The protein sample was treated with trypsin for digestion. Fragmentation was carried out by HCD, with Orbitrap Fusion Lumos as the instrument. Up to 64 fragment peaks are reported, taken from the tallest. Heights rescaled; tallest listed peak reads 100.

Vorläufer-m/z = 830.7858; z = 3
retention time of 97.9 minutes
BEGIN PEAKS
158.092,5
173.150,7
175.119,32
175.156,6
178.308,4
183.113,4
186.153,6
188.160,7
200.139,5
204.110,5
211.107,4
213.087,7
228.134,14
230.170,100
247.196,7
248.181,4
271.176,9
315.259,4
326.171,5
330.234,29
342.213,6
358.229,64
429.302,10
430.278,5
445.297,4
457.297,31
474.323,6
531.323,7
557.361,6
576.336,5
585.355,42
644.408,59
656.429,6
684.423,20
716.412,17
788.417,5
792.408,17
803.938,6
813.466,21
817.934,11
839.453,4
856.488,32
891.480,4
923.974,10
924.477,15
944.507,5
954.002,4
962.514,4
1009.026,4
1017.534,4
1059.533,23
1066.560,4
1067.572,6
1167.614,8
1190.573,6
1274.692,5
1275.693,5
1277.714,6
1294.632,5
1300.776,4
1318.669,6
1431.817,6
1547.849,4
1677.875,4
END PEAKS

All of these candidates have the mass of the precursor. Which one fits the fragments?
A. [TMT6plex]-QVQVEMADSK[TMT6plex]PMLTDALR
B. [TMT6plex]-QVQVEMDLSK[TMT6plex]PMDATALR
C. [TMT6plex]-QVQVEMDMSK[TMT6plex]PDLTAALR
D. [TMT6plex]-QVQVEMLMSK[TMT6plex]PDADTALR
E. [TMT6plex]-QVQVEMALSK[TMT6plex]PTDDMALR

Option C: [TMT6plex]-QVQVEMDMSK[TMT6plex]PDLTAALR.

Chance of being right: 0.99
Peaks accounted for: cleaved tag = 230.170, b1 = 358.229, y6 = 644.408, b3 = 585.355, y8 = 856.488, y1 = 175.119, b2 = 457.297, a1 = 330.234, b7 = 1059.533, b5 = 813.466, b4 = 684.423, y11^2 = 716.412, b12^2 M+1 = 924.477, int(VQ) = 228.134, b10^2 = 817.934, a2 = 429.302, b12^2 = 923.974, y2-17 = 271.176, int(PD) = 213.087, y5 = 531.323, b8 = 1190.573, a4 = 656.429, a3 = 557.361, y3-17 = 342.213, y11 = 1431.817, y1-17 = 158.092, int(PDL) = 326.171, int(VQ-28) = 200.139, b6 = 944.507, int(MSK[TMT6plex]) = 576.336, y4 = 430.278, y13 = 1677.875, y10 = 1300.776, y13^2 = 839.453, y16^2 = 1017.534, int(SK[TMT6plex]) = 445.297, b15^2 = 1066.560, y16-17^2 = 1009.026